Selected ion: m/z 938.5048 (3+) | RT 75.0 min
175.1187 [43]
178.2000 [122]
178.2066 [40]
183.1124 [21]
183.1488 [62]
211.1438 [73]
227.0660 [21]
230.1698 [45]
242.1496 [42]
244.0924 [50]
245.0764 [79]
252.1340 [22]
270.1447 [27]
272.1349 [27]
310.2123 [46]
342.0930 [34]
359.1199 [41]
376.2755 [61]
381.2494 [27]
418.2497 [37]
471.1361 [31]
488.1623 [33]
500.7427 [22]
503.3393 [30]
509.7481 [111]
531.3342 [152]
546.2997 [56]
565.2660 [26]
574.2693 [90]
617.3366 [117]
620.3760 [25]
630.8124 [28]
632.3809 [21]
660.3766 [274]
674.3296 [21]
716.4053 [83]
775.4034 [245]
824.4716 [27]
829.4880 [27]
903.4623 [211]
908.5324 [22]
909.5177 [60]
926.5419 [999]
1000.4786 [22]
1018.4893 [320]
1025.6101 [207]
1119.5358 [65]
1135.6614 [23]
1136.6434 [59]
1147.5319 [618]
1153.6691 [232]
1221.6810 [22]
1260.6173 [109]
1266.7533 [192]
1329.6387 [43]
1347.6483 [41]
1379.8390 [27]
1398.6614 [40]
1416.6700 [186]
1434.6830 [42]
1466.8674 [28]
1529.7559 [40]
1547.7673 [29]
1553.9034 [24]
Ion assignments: 175.12 = y1, 183.15 = int PL-CO, 211.14 = int PL, 227.07 = int ED-H2O, 230.17 = intact tag, 242.15 = int LQ, 244.09 = int DQ, 245.08 = int ED, 272.13 = y2-NH3, 310.21 = int VPL, 359.12 = int DQD, 381.25 = int PLVA, 418.25 = b2, 488.16 = int EDQD, 503.34 = a3, 531.33 = b3, 546.30 = y5, 617.34 = y6, 632.38 = a4, 660.38 = b4, 716.41 = y7, 775.40 = b5, 829.49 = y8, 903.46 = b6, 908.53 = y9-H2O, 909.52 = y9-NH3, 926.54 = y9, 1000.48 = b7-H2O, 1018.49 = b7, 1025.61 = y10, 1119.54 = a8, 1135.66 = y11-H2O, 1136.64 = y11-NH3, 1147.53 = b8, 1153.67 = y11, 1260.62 = b9, 1266.75 = y12, 1329.64 = b10-H2O, 1347.65 = b10, 1379.84 = y13, 1416.67 = b11-H2O, 1434.68 = b11, 1466.87 = y14, 1529.76 = b12-H2O, 1547.77 = b12, 1553.90 = y15
Proposed peptide: [TMT6plex]-TSIEDQDELSSLLQVPLVAGTVNR, probability 99%
Elemental formula: C118[13C]4H206N31[15N]O43; Monoisotopic mass: 2812.5021 Da; Bonds covered: 19 of 23; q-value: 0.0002; Protein: Eukaryotic translation initiation factor 6 (Eif6, O55135); Protein positions: 165-188; Taxon: Mus musculus; Observed mass: 2812.493 Da; Residues whose order the peaks leave open: T1-S2, G20-N23

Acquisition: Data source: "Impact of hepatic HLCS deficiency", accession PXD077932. The sample analysed here came from Mus musculus. Sample details: run type: fraction series; material: liver; genotype: Hlcs floxed; time: 24 h fasted; tmt mix: eGFP-injected control and iCre-injected Hlcs liver knockout; fraction: 5. The protein sample was treated with trypsin for digestion. The mass spectrometer used was Orbitrap Fusion Lumos, with HCD as the fragmentation method.